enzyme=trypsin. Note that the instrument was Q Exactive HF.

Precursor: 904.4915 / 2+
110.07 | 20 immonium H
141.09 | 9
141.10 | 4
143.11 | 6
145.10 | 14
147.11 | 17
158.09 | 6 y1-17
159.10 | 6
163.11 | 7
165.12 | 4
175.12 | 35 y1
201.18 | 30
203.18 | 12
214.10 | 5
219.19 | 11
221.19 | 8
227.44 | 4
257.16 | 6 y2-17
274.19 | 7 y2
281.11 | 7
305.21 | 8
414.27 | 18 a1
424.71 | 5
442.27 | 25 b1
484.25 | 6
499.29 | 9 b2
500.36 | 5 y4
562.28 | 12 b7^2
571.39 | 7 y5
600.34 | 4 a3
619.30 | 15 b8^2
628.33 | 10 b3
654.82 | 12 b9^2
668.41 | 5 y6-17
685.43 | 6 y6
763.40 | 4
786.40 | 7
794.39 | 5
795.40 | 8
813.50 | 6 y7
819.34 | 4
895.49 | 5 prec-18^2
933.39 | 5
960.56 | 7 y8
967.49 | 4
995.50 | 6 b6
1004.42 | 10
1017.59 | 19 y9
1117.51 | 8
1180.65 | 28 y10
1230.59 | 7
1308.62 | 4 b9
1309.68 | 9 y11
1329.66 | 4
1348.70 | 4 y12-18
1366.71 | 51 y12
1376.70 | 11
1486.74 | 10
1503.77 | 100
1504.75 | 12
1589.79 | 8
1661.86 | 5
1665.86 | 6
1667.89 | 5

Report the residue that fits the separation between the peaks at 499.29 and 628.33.
The distance between the peaks is 129.04, which fits the residue mass of glutamate (E), 129.04.

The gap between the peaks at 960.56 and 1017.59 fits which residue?
Taking the difference yields 57.03, in agreement with glycine (G), residue mass 57.02.

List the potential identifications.
* (itraq8)-HGEYGFQNALIVR: very high

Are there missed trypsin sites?
No missed cleavages.